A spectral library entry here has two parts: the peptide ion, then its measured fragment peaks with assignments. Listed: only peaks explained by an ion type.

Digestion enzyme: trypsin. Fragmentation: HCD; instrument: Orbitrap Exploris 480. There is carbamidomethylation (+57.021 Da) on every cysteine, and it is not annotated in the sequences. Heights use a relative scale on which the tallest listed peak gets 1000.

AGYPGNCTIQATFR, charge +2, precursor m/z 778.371
101.071|11 = a2
120.081|13 = imm(F)
136.075|421 = imm(Y)
155.081|50 = int. PG
175.119|59 = y1
269.124|74 = int. PGN
275.080|10 = int. NC
292.128|54 = b3
322.190|32 = y2
361.187|11 = a4
389.179|19 = b4
423.234|58 = y3
429.155|39 = int. PGNC
494.271|107 = y4
543.219|19 = b6-NH3
560.247|18 = b6
605.306|10 = y5-NH3
622.330|144 = y5
623.805|25 = y11-H2O^2+
624.297|89 = y11-NH3^2+
632.807|1000 = y11^2+
643.286|26 = int. PGNCTI
705.824|15 = y12-NH3^2+
714.340|97 = y12^2+
735.415|90 = y6
836.462|145 = y7
996.490|139 = y8
1110.536|95 = y9
1167.554|204 = y10
1264.608|289 = y11
Confidence in the match: 99%

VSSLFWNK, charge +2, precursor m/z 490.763
120.081|802 = imm(F)
129.102|311 = y1-H2O
130.086|98 = y1-NH3
147.112|202 = y1
159.092|118 = imm(W)
159.112|815 = a2
169.097|135 = b2-H2O
173.128|567 = int. SL-CO
183.113|106 = int. SL-H2O
187.108|562 = b2
201.123|283 = int. SL
244.129|70 = y2-NH3
256.128|259 = b3-H2O
261.155|390 = y2
270.145|78 = int. SSL-H2O
274.141|56 = b3
288.154|82 = int. SSL
301.129|47 = int. WN
330.178|52 = int. SLF-H2O
334.157|68 = int. FW
348.191|90 = int. SLF
435.222|73 = int. SSLF
447.234|486 = y3
577.276|49 = y4-NH3
594.303|629 = y4
707.387|180 = y5
777.400|51 = y6-NH3
794.417|770 = y6
881.451|1000 = y7
Confidence in the match: 99%

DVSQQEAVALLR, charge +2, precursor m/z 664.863
101.071|144 = imm(Q)
175.119|234 = y1
187.107|902 = a2
198.087|48 = int. SQ-H2O
215.102|472 = b2
216.097|386 = int. SQ
240.098|52 = int. QE-H2O
258.109|55 = int. QE
288.202|158 = y2
302.133|84 = b3
344.155|116 = int. SQQ
401.285|152 = y3
412.180|78 = b4-H2O
441.263|62 = y8-H2O^2+
472.323|473 = y4
473.199|52 = int. SQQE
505.292|112 = y9-H2O^2+
549.302|66 = y10-NH3^2+
571.391|309 = y5
642.429|542 = y6
771.471|708 = y7
882.506|132 = y8-NH3
899.529|1000 = y8
1010.563|97 = y9-NH3
1027.586|181 = y9
1097.597|84 = y10-NH3
1114.617|474 = y10
Confidence in the match: 99%